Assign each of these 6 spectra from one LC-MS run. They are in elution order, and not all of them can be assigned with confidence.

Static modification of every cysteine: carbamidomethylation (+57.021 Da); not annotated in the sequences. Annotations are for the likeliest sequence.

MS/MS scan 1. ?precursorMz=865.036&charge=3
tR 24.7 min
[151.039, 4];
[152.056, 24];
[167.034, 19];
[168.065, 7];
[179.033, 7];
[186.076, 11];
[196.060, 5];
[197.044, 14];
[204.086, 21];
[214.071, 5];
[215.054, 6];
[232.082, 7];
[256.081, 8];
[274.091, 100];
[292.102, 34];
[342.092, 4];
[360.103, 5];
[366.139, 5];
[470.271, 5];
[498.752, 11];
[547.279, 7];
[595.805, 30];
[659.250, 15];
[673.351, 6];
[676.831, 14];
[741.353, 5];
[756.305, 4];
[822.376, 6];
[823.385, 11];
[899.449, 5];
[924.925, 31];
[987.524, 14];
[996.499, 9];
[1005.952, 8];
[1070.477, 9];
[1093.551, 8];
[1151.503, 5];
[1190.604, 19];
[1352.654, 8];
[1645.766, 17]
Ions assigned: -
Call: none found

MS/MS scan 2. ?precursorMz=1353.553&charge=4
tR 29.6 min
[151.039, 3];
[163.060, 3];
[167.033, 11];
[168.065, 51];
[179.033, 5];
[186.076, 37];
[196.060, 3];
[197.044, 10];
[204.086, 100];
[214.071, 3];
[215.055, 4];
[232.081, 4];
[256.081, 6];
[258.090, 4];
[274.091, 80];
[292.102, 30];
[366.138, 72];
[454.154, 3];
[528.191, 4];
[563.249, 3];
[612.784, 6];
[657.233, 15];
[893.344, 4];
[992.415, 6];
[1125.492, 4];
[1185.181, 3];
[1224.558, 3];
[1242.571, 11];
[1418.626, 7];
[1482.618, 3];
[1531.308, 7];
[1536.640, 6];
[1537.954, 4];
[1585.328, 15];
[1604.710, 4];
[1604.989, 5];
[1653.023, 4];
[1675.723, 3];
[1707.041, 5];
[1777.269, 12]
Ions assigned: -
Call: unassigned

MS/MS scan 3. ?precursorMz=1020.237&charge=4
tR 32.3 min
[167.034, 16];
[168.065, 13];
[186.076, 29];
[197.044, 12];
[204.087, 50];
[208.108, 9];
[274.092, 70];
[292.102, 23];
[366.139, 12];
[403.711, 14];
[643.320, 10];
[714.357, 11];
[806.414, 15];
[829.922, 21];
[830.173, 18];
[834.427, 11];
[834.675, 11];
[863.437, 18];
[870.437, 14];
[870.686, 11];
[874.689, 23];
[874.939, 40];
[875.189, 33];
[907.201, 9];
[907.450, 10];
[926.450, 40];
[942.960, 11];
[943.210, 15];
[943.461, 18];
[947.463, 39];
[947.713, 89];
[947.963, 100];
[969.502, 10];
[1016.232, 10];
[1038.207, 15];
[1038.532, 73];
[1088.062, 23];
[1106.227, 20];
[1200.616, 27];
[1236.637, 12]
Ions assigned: -
Call: none found

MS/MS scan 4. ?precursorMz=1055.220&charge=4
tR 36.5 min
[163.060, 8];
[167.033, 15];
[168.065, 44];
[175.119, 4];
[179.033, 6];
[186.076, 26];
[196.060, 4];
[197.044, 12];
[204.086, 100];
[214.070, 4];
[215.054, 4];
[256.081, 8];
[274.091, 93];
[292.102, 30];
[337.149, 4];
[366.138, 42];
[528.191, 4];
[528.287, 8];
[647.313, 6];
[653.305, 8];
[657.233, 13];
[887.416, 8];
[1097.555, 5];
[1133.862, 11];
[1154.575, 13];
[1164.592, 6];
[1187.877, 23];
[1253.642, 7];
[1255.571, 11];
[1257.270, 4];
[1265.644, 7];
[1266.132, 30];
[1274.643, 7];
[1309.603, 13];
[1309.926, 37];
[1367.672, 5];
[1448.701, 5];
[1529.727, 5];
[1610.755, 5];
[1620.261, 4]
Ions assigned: -
Call: unassigned

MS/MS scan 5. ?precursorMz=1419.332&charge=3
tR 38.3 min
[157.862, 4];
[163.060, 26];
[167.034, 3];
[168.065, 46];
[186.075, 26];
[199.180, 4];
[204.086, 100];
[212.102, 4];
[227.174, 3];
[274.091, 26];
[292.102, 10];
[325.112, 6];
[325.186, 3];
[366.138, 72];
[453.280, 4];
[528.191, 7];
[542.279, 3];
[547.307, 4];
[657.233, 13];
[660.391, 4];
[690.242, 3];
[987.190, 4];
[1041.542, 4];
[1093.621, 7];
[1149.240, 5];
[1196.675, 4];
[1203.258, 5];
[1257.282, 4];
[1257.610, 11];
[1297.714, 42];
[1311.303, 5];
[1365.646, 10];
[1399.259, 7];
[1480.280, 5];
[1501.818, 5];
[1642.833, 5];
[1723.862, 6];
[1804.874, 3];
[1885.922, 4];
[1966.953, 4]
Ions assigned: 547.31 (y5+); 660.39 (y6+); 227.17 (b2+); 542.28 (b5+); 1093.62 (b10+); 199.18 (a2+); 168.07 (oxonium HexNAc-2H2O); 186.08 (oxonium HexNAc-H2O); 204.09 (oxonium HexNAc); 366.14 (oxonium HexHexNAc); 528.19 (oxonium Hex2HexNAc); 987.19 (Y3+++); 1297.71 (Y1++); 1399.26 (Y2++); 1480.28 (Y3++); 212.10 (internal PN); 325.19 (internal PNL); 453.28 (internal PNLK)
Call: IIEGEPNLKVPGNVTAVLGETLK, glycosylated (about 1865 Da of glycan, composition uncertain) 0.90

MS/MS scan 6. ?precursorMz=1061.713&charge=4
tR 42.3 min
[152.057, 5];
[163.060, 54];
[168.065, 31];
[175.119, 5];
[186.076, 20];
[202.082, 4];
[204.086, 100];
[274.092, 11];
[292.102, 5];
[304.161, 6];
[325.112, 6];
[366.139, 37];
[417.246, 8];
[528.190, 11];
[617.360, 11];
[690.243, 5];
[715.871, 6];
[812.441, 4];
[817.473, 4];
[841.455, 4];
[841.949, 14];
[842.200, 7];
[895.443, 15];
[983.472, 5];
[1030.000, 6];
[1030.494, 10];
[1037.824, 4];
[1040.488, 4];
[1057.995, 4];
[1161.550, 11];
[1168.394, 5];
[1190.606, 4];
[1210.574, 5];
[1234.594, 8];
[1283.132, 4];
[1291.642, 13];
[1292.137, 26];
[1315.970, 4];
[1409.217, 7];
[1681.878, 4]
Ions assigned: -
Call: no reliable match

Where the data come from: Proteolysis: trypsin. Acquired with HCD fragmentation.